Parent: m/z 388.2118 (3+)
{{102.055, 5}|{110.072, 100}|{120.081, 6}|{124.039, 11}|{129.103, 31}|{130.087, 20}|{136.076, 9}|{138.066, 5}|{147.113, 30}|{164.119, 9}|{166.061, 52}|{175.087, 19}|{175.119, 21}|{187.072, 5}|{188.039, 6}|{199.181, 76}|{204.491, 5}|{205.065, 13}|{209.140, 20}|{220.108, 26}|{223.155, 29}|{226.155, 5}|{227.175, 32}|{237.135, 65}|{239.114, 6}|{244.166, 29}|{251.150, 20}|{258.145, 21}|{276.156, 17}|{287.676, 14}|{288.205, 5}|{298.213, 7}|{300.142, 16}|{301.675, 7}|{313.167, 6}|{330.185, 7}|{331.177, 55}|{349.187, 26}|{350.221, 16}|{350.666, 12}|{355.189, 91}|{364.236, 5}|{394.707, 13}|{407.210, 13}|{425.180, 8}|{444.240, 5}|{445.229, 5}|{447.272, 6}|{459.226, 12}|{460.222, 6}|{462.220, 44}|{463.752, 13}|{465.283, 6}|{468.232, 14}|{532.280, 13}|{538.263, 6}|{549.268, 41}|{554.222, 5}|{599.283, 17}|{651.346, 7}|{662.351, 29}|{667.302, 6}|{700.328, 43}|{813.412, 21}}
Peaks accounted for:
147.113 → y1 +K
276.156 → y2 +E
462.220 → y4 +GE
599.283 → y5 +H
300.142 → y5++
700.328 → y6 +T
350.666 → y6++
813.412 → y7 +I
407.210 → y7++
463.752 → y8++ +I
532.280 → y9++ +H
355.189 → y9+++
237.135 → b2 +VH
350.221 → b3 +I
444.240 → b8++
129.103 → y1-H2O
130.087 → y1-NH3
258.145 → y2-H2O
209.140 → a2
364.236 → internal-HII
425.180 → internal-THGE
465.283 → internal-HIIT
102.055 → E immonium
110.072 → H immonium
Top candidate: VHIITHGEEK (confidence 0.99)
PTMs: none; Molecular formula: C51H83N15O16; Theoretical neutral mass: 1161.6142 Da; Mass error: -0.6 ppm; Intensity explained: 49%; Backbone bonds with an ion: 8 of 9; Species: Homo sapiens; Termini: one end was not made by the enzyme

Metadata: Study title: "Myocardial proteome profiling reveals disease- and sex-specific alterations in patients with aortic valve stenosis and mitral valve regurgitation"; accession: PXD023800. The biological material was derived from Homo sapiens. Recorded for this sample: run type: pooled QC; method: Q Exactive HF-X, label-free data-dependent acquisition, unfractionated. Cleaved with trypsin. The data were collected using HCD fragmentation.